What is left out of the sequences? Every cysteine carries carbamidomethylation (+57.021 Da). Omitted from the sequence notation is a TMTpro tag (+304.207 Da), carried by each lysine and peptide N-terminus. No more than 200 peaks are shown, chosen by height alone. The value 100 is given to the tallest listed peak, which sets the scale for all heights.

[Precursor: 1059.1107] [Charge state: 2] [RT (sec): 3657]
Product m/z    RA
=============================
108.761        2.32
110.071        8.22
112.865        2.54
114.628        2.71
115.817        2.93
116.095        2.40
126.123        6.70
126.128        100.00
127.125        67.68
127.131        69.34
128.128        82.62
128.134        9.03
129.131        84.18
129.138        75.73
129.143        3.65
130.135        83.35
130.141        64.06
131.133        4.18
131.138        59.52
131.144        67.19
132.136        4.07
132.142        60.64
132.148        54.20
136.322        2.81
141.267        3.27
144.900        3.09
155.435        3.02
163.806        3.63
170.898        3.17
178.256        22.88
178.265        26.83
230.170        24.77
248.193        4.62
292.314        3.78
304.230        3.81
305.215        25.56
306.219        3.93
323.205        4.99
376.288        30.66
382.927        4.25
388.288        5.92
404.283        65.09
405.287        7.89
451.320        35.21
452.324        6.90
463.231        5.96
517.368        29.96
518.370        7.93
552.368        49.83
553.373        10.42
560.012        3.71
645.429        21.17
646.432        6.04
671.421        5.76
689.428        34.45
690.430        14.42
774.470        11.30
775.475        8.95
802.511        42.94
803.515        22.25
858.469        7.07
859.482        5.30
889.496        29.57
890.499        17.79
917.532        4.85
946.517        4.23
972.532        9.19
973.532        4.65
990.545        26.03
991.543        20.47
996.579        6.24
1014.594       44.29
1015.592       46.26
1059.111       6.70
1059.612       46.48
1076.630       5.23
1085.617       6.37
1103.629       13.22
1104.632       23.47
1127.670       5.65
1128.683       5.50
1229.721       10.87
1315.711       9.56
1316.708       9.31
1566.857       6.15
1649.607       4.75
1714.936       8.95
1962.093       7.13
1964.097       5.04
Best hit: VLQEDTLPDLHTK
Reliability: 99%
Modifications: only the fixed ones; Elemental formula: C82[13C]14H159N19[15N]4O29; Calculated monoisotopic mass: 2116.2025 Da; Precursor mass error: +2.0 ppm; Intensity explained: 86%; Bond coverage: 12 of 12; Protein: Basigin (Bsg, P18572); Protein positions: 177-189; Protein's organism: Mus musculus
Interpreted peaks:
110.071  Imm-H
126.123  tag reporter
126.128  tag reporter
127.125  tag reporter
127.131  tag reporter
128.128  tag reporter
128.134  tag reporter
129.131  tag reporter
129.138  tag reporter
129.143  tag reporter
130.135  tag reporter
130.141  tag reporter
131.133  tag reporter
131.138  tag reporter
131.144  tag reporter
132.136  tag reporter
132.142  tag reporter
132.148  tag reporter
305.215  intact tag
306.219  intact tag isotope
376.288  a1
404.283  b1
405.287  b1 isotope
451.320  y1
452.324  y1 isotope
463.231  internal-PDLH
517.368  b2
518.370  b2 isotope
552.368  y2
553.373  y2 isotope
645.429  b3
646.432  b3 isotope
671.421  y3-H2O
689.428  y3
690.430  y3 isotope
774.470  b4
775.475  b4 isotope
802.511  y4
803.515  y4 isotope
889.496  b5
890.499  b5 isotope
917.532  y5
972.532  b6-H2O
973.532  b6-H2O isotope
990.545  b6
991.543  b6 isotope
996.579  y6-H2O
1014.594  y6
1015.592  y6 isotope
1059.111  precursor 2+
1085.617  b7-H2O
1103.629  b7
1127.670  y7
1128.683  y7 isotope
1315.711  b9
1316.708  b9 isotope

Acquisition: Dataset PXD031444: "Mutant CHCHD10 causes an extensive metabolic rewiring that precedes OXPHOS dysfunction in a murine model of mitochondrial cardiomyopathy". Source species: Mus musculus. Conditions of this sample: material: heart. Cleavage enzyme: trypsin. Acquisition: HCD on Orbitrap Fusion Lumos.